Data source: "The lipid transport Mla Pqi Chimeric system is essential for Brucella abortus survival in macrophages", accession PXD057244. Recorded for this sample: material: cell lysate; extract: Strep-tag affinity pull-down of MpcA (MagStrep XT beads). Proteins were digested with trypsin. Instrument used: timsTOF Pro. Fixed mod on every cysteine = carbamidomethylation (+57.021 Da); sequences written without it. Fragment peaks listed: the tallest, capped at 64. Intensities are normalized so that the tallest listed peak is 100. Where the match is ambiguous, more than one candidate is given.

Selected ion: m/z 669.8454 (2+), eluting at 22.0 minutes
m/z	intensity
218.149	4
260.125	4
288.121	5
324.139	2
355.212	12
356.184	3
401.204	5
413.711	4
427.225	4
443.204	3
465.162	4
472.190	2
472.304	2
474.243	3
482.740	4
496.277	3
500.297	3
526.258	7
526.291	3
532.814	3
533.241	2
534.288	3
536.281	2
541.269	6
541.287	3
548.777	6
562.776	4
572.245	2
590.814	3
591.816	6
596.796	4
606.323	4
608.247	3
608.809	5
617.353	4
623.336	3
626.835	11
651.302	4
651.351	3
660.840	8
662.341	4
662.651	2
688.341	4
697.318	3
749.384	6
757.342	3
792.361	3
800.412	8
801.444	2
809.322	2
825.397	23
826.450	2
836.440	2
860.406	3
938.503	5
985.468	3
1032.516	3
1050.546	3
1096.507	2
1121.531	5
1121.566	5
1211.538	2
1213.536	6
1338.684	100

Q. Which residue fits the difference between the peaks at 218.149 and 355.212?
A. The match is histidine (H): gap 137.063, residue mass 137.059.

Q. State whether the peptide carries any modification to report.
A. No.

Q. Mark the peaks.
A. 218.15 y2; 355.21 y3; 541.27 y5; 688.34 y6; 825.40 y7; 938.50 y8; 526.29 y9^2; 590.81 y10^2; 288.12 b3; 401.20 b4; 651.35 b6; 1121.53 b10; 596.80 b11^2; 496.28 b5-H2O; 260.13 a3; 660.84 precursor-H2O^2; 1338.68 precursor

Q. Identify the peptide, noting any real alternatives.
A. SAEILHFGEHAK
How sure: 0.99
Also possible: nothing close

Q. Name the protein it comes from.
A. Dihydrolipoyl dehydrogenase (lpdA-1, Q57D13), residues 56 to 67.